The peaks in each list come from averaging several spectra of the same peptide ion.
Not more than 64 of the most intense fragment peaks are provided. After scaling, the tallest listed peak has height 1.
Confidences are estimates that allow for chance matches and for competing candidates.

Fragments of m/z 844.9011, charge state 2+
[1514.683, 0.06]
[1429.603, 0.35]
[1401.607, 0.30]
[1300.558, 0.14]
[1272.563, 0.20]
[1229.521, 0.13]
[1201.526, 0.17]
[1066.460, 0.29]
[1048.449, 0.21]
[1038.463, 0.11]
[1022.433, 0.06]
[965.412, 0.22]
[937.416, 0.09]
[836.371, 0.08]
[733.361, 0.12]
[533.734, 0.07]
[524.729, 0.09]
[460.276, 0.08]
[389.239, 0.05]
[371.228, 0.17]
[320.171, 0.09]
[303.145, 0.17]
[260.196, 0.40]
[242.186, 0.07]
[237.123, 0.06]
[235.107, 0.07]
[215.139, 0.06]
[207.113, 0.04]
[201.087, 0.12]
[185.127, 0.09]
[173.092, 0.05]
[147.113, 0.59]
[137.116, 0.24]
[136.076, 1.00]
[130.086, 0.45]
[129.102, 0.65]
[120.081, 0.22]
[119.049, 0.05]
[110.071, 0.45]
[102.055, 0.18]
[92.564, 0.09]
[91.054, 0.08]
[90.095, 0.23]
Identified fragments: 147.113: y1+, 260.196: y2+, 389.239: y3+, 460.276: y4+, 320.171: b2+, 733.361: b6+, 836.371: b7+, 965.412: b8+, 1066.460: b9+, 533.734: b9++, 1229.521: b10+, 1300.558: b11+, 1429.603: b12+, 129.102: y1-H2O+, 130.086: y1-NH3+, 242.186: y2-H2O+, 371.228: y3-H2O+, 303.145: b2-NH3+, 1048.449: b9-H2O+, 524.729: b9-H2O++, 937.416: a8+, 1038.463: a9+, 1201.526: a10+, 1272.563: a11+, 1401.607: a12+, 173.092: internal-AE-CO, 201.087: internal-AE, 207.113: internal-YA-CO, 235.107: internal-YA, 102.055: E immonium, 136.076: Y immonium
Peptide: YRLGNECETYAELK (0.99)
Molecular formula: C73H113N19O25S; Calculated monoisotopic mass: 1687.7876 Da; Matched intensity: 80%; Cleavages seen: 9 of 13; From protein: Maltoporin (lamB, P02943); Protein positions: 57-70; Organism: Escherichia coli; Order taken from the database: Y1-R2, L3-E6

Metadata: The material is from Escherichia coli. Fragmentation type: HCD.